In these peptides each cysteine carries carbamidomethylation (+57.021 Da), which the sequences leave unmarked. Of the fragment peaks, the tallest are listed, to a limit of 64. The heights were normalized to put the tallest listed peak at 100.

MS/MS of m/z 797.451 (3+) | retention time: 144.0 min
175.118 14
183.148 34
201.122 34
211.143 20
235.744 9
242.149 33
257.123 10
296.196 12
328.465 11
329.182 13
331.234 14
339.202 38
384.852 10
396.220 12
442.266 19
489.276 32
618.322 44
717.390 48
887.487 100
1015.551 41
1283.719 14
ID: LSLQPLQQSLGPLQGLVENISR, 90%
Mods: none
Bond coverage: 8 of 21
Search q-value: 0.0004
Residues the ladder does not order: L1-S2, L3-Q4, P5-L13, G15-L16, N19-S21
Explained peaks: 175.118 is y1+; 183.148 is int PL-CO; 201.122 is b2+; 211.143 is int PL; 242.149 is int LQ; 257.123 is int QQ; 296.196 is b3-H2O+; 329.182 is int SLQ; 339.202 is int LQP; 396.220 is int GPLQ; 442.266 is b4+; 489.276 is y4+; 618.322 is y5+; 717.390 is y6+; 887.487 is y8+; 1015.551 is y9+

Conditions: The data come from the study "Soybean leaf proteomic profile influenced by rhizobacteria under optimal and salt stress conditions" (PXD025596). Species sampled: Glycine max. Conditions of this sample: material: leaf; setting: growth chamber, vermiculite; time: 28 days after planting. For digestion, trypsin was used. Measurements were performed with Q Exactive HF as the instrument.